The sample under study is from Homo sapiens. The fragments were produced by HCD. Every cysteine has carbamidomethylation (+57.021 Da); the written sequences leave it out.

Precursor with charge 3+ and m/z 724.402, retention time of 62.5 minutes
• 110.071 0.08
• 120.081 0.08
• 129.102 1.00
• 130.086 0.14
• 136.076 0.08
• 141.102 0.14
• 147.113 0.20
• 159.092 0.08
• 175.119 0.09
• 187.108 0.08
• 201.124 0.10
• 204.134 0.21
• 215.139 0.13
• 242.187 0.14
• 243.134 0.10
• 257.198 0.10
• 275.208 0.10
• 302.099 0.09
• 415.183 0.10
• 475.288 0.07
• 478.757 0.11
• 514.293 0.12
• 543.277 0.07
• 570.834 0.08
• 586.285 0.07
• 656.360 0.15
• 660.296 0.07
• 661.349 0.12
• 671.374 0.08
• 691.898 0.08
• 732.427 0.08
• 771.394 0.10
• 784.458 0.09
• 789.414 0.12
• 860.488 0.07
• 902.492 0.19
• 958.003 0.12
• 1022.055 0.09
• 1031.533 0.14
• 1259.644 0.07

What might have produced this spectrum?
1) KKLEGDLKDLELQADSAIKG, probability 0.99

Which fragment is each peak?
b2^2: 129.10
y2-NH3: 187.11
y2: 204.13
internal-LE-CO: 215.14
internal-KL: 242.19
internal-LE: 243.13
b2: 257.20
internal-EGD: 302.10
internal-LEGD: 415.18
y5: 475.29
b9^2: 514.29
b10^2: 570.83
y7: 661.35
b6: 671.37
b12^2: 691.90
y8-H2O: 771.39
b7: 784.46
y8: 789.41
y9: 902.49
y18^2: 958.00
y19^2: 1022.06
y10: 1031.53
y12: 1259.64

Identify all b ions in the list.
b2, b6, b7, b9, b10 and b12.